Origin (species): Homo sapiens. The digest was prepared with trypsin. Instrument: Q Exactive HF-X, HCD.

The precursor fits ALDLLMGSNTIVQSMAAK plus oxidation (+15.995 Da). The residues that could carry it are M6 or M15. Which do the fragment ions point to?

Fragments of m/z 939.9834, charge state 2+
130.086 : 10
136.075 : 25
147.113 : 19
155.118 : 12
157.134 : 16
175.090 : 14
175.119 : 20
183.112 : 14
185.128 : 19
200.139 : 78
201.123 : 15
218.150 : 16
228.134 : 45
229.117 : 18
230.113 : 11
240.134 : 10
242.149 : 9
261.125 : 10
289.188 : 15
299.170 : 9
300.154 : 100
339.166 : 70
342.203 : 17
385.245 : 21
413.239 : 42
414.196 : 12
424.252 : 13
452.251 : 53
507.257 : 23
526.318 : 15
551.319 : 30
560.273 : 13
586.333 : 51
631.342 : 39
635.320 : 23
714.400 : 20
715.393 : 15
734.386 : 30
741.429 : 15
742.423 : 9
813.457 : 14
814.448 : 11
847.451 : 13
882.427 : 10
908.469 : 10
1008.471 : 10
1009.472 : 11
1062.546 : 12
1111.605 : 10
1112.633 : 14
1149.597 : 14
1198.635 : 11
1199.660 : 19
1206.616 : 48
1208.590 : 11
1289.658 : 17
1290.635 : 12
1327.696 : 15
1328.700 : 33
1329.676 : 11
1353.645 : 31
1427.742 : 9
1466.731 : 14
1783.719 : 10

The fragment evidence, y6 at 635.320, y7 at 734.386 and y12 at 1206.616, agrees with M6 but not with M15. The modification is on M6: ALDLLM[Oxidation]GSNTIVQSMAAK.

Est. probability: 99%
Fragment assignments: 130.086 is y1-NH3 | 147.113 is y1 | 157.134 is a2 | 185.128 is b2 | 200.139 is y2-H2O | 201.123 is y2-NH3 | 218.150 is y2 | 289.188 is y3 | 300.154 is b3 | 342.203 is int LDL | 385.245 is a4 | 413.239 is b4 | 507.257 is y5 | 526.318 is b5 | 635.320 is y6 | 734.386 is y7 | 1062.546 is y10 | 1149.597 is y11 | 1206.616 is y12 | 1289.658 is y13-CH4SO | 1353.645 is y13 | 1466.731 is y14